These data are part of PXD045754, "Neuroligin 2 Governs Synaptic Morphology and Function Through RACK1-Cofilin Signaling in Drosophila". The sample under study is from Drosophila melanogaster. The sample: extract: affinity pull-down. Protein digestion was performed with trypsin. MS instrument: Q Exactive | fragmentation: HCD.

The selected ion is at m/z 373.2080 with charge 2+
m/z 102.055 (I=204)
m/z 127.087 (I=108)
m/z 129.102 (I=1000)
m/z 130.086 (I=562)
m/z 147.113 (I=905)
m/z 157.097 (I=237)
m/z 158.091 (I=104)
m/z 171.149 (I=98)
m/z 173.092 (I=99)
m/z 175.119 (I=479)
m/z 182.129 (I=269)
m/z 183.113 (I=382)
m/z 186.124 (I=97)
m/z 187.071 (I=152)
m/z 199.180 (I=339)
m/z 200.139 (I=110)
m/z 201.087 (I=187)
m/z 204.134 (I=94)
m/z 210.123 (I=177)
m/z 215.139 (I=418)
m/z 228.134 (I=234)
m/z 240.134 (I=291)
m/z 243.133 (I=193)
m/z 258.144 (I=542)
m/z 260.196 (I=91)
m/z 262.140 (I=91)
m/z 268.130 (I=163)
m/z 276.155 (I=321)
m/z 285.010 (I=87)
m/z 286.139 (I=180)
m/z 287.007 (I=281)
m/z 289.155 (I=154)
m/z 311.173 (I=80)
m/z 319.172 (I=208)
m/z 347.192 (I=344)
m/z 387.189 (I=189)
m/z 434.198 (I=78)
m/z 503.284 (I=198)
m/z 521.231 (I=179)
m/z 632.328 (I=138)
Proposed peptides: {"IEGVAEK": "98%"}
Modified residues: none; Elemental formula: C32H56N8O12; Precursor error: -0.4 ppm; Matched intensity: 54%; Protein match: pyridoxal 5'-phosphate synthase (sgll, Q9VHZ5); Stretches of unproven order: G3-V4
Fragment matches: 129.102: y1-H2O; 147.113: y1; 130.086: y1-NH3; 258.144: y2-H2O; 215.139: a2; 347.192: y3; 276.155: y2; 228.134: int. GVA; 102.055: immonium E; 503.284: y5; 243.133: b2; 286.139: int. EGV; 268.130: int. EGV-H2O; 632.328: y6